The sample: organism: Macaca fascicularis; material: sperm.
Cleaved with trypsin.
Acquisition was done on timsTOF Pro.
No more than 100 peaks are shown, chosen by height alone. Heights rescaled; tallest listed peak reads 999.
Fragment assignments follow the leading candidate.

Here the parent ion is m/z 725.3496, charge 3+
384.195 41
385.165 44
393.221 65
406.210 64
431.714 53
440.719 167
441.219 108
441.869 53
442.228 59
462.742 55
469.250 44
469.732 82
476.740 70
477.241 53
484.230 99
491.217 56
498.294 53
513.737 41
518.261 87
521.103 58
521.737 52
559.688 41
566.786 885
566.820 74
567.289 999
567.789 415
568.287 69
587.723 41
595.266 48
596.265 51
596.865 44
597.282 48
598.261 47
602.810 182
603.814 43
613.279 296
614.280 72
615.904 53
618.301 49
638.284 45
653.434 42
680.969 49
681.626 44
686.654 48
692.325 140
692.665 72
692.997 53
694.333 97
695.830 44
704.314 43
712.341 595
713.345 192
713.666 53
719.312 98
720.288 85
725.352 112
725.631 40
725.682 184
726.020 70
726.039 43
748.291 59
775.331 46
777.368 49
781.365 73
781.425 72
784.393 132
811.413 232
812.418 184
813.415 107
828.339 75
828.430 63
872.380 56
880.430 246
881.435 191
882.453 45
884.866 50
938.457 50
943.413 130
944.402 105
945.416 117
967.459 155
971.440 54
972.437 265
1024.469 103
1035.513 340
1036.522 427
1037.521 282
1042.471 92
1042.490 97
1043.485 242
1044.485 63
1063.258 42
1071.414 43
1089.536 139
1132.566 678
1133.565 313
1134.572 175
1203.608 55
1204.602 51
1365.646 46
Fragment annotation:
int PADT: 385.165
y3: 393.221
y8²⁺: 469.732
b5: 484.230
y4-NH3: 491.217
y9²⁺: 518.261
y10²⁺: 566.786
y10²⁺+i: 567.289
y10²⁺+2i: 567.789
y10²⁺+3i: 568.287
b6-H2O: 595.266
b6: 613.279
b6+i: 614.280
y19³⁺: 692.325
y19³⁺+i: 692.665
y19³⁺+2i: 692.997
b7-H2O: 694.333
b7: 712.341
b7+i: 713.345
p³⁺: 725.352
p³⁺+i: 725.682
p³⁺+2i: 726.020
y6: 784.393
b8: 811.413
b8+i: 812.418
b8+2i: 813.415
y8: 938.457
y17-NH3²⁺: 945.416
b9: 971.440
b10-H2O: 1024.469
y9: 1035.513
y9+i: 1036.522
y9+2i: 1037.521
b10: 1042.490
y10: 1132.566
y10+i: 1133.565
y10+2i: 1134.572
y11: 1203.608
y11+i: 1204.602
Interpretation: VPADTEVVC[+57.0215]APPT[-18.0106]AYIDFAR
Estimated confidence: probable
Next best: -
Mods: carbamidomethylation on C9 and dehydration on T13
Calculated monoisotopic mass: 2173.0514 Da
Precursor mass error: -11.2 ppm
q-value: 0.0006
Order not shown by the fragments: P2-T5, T13-A14, Y15-D17, F18-R20